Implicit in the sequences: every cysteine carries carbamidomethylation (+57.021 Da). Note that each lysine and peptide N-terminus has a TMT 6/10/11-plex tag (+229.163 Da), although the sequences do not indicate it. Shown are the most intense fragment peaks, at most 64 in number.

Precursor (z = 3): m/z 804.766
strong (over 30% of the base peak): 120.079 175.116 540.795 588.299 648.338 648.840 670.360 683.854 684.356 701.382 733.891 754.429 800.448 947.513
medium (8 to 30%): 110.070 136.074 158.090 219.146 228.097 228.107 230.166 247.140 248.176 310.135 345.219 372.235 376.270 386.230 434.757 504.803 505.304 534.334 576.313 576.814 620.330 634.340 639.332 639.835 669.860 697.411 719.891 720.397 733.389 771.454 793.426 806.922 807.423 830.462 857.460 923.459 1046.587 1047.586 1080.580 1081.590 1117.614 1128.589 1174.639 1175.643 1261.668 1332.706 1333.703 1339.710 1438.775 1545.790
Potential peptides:
1. QRLSGPPDASGAVFVLGGEGLR (99%)
Mods: only the fixed ones
Chemical formula: C103[13C]4H175N30[15N]O32
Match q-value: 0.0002
Organism: Mus musculus
Neutral mass: 2411.276 Da
Stretches of unproven order: Q1-G5, P7-D8, G17-E19, G20-L21
Fragment matches: 540.795 b(8)^2 | 684.356 y(7)-NH3 | 648.840 b(11)^2 13C | 701.382 y(7) | 947.513 y(9) | 683.854 b(12)^2 | 648.338 b(11)^2 | 120.079 imm(F) | 588.299 y(6) | 800.448 y(8) | 175.116 y(1) | 754.429 b(5)-NH3 | 345.219 y(3) | 230.166 whole tag | 733.389 b(13)^2 | 807.423 b(14)^2 13C | 1333.703 y(14) 13C | 806.922 b(14)^2 | 434.757 b(6)^2 | 576.814 b(9)^2 13C | 639.835 b(11)-H2O^2 13C | 1081.590 b(8) 13C | 1332.706 y(14) | 219.146 int. VF-CO | 639.332 b(11)-H2O^2 | 1080.580 b(8) | 1174.639 y(12) | 576.313 b(9)^2 | 310.135 int. PPD | 1261.668 y(13) | 1046.587 y(10) | 386.230 b(5)^2 | 697.411 b(4)-NH3 | 158.090 y(1)-NH3 | 247.140 int. VF | 771.454 b(5) | 1117.614 y(11)

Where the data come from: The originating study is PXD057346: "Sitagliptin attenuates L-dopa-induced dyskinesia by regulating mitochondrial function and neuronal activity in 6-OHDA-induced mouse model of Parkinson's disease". The sample material stems from Mus musculus. Sample details: run type: fraction series; material: striatum; mixed conditions: vehicle + L-dopa and sitagliptin + L-dopa; fraction: fraction 05. The peptides result from digestion with trypsin. Setup: Orbitrap Exploris 240, HCD.